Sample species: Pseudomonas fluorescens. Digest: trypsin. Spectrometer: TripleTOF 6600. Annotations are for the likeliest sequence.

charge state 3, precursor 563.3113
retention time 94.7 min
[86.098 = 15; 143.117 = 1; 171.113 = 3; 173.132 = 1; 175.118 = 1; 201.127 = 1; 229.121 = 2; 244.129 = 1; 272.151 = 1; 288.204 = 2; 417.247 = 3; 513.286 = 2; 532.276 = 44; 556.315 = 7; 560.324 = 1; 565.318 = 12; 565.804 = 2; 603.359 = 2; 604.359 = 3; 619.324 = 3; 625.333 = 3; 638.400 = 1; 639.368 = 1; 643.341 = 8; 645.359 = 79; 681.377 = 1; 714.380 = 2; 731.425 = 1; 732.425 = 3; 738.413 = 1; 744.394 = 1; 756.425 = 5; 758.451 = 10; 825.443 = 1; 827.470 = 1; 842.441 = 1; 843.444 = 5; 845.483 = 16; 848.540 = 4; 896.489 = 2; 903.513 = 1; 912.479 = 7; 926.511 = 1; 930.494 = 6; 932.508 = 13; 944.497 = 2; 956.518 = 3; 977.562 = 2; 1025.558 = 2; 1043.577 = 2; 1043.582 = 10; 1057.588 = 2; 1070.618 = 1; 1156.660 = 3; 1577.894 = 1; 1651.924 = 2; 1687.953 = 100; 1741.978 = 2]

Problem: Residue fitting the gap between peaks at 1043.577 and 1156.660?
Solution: A gap of 113.083 fits leucine or isoleucine (L/I), residue mass 113.084.

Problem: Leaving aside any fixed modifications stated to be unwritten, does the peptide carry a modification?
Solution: Modifications to report: none.

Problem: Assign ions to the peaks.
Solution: 86.098 -> imm. L/I | 175.118 -> y_1+ | 229.121 -> b_5++ | 244.129 -> internal GVS | 288.204 -> y_2+ | 417.247 -> y_3+ | 513.286 -> b_11-H2O++ | 532.276 -> y_4+ | 556.315 -> b_6+ | 625.333 -> b_7-H2O+ | 643.341 -> b_7+ | 645.359 -> y_5+ | 738.413 -> b_8-H2O+ | 756.425 -> b_8+ | 758.451 -> y_6+ | 825.443 -> b_9-H2O+ | 827.470 -> y_7-H2O+ | 845.483 -> y_7+ | 912.479 -> b_10-H2O+ | 930.494 -> b_10+ | 932.508 -> y_8+ | 1025.558 -> b_11-H2O+ | 1043.577 -> b_11+ | 1156.660 -> b_12+

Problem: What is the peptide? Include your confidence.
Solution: GKVDGVSLSSLLDEIR
Assignment confidence: 99%
Competing matches: none found

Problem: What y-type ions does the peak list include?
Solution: y1, y2, y3, y4, y5, y6, y7 and y8.

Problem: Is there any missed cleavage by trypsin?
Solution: 1, on the C-terminal side of K2.

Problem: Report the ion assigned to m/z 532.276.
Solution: It is y_4+ at m/z 532.276: the last 4 residues (DEIR), charge 1+.